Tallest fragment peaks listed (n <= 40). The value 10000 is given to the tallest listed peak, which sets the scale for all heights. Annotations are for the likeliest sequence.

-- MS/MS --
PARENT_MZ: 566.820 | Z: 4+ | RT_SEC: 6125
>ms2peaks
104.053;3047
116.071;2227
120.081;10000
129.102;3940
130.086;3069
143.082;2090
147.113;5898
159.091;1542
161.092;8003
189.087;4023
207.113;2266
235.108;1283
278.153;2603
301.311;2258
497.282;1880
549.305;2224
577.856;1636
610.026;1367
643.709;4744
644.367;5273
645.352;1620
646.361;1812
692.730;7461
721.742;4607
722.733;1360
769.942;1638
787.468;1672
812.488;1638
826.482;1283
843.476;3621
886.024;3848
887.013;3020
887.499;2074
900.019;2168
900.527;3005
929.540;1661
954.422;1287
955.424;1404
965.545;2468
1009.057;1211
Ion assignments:
- y1 +K, 147.113
- y2 +M, 278.153
- y10++, 577.856
- y15+++, 610.026
- y16+++ +T, 643.709
- y17+++ +F, 692.730
- y18+++ +S, 721.742
- b2 +TS, 189.087
- y1-H2O, 129.102
- y1-NH3, 130.086
- a2, 161.092
- int SF-CO, 207.113
- int SF, 235.108
- Imm-M, 104.053
- Imm-F, 120.081
Candidate peptides:
  TSFTFLRQELPVRLANIMK [0.90]
Elemental formula: C103H170N28O27S | Calculated mass: 2263.2511 Da | Intensity explained: 54% | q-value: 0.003 | Observed mass: 2263.251 Da

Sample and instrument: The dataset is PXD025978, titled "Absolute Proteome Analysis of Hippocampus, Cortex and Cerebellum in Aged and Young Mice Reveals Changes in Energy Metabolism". The sample analysed here came from Mus musculus. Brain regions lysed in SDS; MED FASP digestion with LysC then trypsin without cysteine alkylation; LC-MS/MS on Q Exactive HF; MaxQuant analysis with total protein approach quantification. Conditions of this sample: strain: C57BL/10J; extract: SDS lysate, MED FASP LysC and trypsin digest. Protein digestion was performed with trypsin. The instrument in this experiment was Q Exactive HF; ions were fragmented by HCD.